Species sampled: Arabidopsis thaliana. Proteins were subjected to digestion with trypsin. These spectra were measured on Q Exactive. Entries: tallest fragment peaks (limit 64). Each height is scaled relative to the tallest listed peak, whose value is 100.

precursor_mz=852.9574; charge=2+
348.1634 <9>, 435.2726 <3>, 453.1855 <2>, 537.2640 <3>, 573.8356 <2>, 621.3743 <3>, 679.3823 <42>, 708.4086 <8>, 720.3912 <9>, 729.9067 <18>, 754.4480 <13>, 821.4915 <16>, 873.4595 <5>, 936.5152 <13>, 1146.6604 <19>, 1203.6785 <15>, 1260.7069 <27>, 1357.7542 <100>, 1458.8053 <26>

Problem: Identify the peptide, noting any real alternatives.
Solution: VM[Oxidation]TPGGPLDLSSVLFR 99%

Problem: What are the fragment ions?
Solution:
348.16,b3
435.27,y3
573.84,y10^2
621.37,y5
679.38,y13^2
708.41,y6
729.91,y14^2
821.49,y7
936.52,y8
1146.66,y10
1203.68,y11
1260.71,y12
1357.75,y13
1458.81,y14

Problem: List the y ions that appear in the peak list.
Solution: y3, y5, y6, y7, y8, y10, y11, y12, y13 and y14.

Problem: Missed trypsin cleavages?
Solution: No missed cleavages.

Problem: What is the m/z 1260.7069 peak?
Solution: The ion y12 accounts for m/z 1260.7069: the last 12 residues (GGPLDLSSVLFR), charge 1+.

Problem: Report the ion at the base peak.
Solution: The annotation at m/z 1357.7542 is y13, which stands for the last 13 residues (PGGPLDLSSVLFR), charge 1+.